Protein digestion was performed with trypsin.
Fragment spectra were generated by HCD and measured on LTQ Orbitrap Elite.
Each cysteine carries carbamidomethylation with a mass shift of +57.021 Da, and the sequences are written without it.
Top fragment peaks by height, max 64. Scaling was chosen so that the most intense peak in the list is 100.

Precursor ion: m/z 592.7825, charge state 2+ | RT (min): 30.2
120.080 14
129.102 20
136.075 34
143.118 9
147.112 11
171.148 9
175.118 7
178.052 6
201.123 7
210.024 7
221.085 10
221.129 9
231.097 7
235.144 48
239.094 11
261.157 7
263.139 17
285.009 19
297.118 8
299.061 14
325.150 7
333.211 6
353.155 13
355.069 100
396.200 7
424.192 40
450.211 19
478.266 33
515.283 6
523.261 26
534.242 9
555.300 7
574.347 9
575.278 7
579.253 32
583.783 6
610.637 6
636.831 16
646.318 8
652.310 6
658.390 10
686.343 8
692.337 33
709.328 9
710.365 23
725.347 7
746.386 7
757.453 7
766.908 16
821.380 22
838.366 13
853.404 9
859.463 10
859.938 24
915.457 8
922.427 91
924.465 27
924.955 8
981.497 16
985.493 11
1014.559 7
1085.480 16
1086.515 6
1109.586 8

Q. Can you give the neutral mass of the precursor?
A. (m/z − 1.00728) × 2 = 1183.550 Da.

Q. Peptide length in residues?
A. It contains 10 residues.

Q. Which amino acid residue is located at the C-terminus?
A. It is arginine (R).

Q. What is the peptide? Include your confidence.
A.
1. VYTEIEGMSR: high

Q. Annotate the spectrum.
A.
175.118,y1
450.211,y4
579.253,y5
692.337,y6
821.380,y7
922.427,y8
1085.480,y9
263.139,b2
534.242,y9-18^2
235.144,a2
136.075,imm Y

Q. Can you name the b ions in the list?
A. b2.

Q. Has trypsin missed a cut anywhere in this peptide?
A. Missed cleavages: none.